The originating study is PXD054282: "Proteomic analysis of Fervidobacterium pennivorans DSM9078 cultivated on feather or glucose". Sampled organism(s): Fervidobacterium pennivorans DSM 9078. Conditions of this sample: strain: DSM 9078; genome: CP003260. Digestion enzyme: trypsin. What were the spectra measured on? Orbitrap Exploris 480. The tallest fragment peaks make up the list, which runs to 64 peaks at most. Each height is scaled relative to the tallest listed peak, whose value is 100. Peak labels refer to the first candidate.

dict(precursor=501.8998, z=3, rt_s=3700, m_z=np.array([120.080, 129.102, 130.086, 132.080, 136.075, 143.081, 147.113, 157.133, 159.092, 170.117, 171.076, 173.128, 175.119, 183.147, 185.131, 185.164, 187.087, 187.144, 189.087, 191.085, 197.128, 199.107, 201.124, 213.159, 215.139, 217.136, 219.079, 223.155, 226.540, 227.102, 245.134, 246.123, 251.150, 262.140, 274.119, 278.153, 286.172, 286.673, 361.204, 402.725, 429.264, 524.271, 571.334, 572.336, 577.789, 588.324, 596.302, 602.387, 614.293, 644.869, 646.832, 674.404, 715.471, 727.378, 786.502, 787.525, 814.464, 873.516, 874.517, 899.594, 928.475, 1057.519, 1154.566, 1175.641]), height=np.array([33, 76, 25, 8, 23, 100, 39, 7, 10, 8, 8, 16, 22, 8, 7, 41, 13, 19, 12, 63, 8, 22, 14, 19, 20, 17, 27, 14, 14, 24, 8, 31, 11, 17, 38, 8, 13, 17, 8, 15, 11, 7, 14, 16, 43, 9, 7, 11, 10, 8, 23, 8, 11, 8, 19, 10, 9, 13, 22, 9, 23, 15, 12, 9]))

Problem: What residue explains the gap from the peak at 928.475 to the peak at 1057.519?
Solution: For a gap of 129.044, the match is glutamate (E), with residue mass 129.043.

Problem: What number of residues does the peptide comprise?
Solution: The peptide is 12 residues long.

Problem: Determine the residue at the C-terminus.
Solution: Lysine, K.

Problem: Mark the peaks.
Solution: y1+ = 147.113, y2+ = 262.140, y3+ = 361.204, y4+ = 524.271, y7+ = 928.475, y8+ = 1057.519, y9+ = 1154.566, y9++ = 577.789, b2+ = 219.079, y1-H2O+ = 129.102, y1-NH3+ = 130.086, a2+ = 191.085, Imm-F = 120.080, Imm-Y = 136.075

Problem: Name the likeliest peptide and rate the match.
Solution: SMMPEFEKYVDK
Estimated confidence: secure, 99%

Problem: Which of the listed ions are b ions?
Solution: b2.

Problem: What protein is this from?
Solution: PLP-dependent enzyme possibly involved in cell wall biogenesis (Ferpe_1104, H9UCG5), residues 7 to 18.

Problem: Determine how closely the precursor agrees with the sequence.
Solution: The calculated value is m/z 501.9001, and the resulting error is -0.6 ppm.